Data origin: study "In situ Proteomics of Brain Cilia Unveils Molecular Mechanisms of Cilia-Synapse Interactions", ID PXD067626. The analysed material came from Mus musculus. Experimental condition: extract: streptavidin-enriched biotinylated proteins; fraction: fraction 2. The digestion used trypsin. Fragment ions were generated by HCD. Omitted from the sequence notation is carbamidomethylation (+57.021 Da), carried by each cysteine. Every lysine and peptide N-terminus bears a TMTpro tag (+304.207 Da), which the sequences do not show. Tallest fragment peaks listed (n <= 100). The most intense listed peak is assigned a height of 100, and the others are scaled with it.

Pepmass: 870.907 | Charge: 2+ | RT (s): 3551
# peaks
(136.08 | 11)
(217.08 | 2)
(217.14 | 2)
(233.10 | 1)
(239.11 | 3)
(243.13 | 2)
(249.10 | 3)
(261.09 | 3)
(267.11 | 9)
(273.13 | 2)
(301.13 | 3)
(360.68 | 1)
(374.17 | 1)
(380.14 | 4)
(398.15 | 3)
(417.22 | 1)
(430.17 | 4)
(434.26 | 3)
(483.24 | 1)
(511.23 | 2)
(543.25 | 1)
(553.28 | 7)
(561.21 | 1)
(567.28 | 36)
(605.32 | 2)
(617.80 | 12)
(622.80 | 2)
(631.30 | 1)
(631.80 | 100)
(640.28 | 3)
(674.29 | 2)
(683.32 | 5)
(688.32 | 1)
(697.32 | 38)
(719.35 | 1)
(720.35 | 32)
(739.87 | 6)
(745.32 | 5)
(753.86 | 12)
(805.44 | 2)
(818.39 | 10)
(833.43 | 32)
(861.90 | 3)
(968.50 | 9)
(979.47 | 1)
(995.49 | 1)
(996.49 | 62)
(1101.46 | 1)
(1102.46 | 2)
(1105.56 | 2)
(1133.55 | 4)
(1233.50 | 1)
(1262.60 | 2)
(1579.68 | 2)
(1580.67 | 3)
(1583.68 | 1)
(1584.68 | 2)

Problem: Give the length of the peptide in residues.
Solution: The peptide has 12 residues.

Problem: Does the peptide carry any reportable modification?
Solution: No.

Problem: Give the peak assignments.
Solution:
| m/z | ion |
|---|---|
| 631.80 | b8^2+ |
| 996.49 | b6 |
| 697.32 | b9^2+ |
| 567.28 | b7^2+ |
| 833.43 | b5 |
| 720.35 | b4 |
| 753.86 | b10^2+ |
| 136.08 | Y immonium |
| 818.39 | b11^2+ |
| 267.11 | int HE |
| 968.50 | a6 |
| 745.32 | y6 |
| 380.14 | int HEM-H2O |
| 1133.55 | b7 |
| 430.17 | int YHE |
| 434.26 | b1 |
| 398.15 | int HEM |
| 249.10 | int HE-H2O |
| 301.13 | int YH |
| 239.11 | int HE-CO |
| 861.90 | precursor-H2O^2+ |
| 261.09 | int EM |
| 511.23 | y8^2+ |
| 805.44 | a5 |
| 605.32 | b3 |
| 217.08 | y2-H2O |
| 273.13 | int YH-CO |
| 622.80 | b8-H2O^2+ |
| 1262.60 | b8 |
| 243.13 | int IE |
| 1105.56 | a7 |
| 688.32 | b9-H2O^2+ |
| 543.25 | int LYHE |
| 1233.50 | y10-NH3 |
| 374.17 | int EMI |
| 561.21 | int YHEM |
| 979.47 | b6-NH3 |
| 233.10 | int EM-CO |

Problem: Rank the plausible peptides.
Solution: EGNDLYHEMIES 99%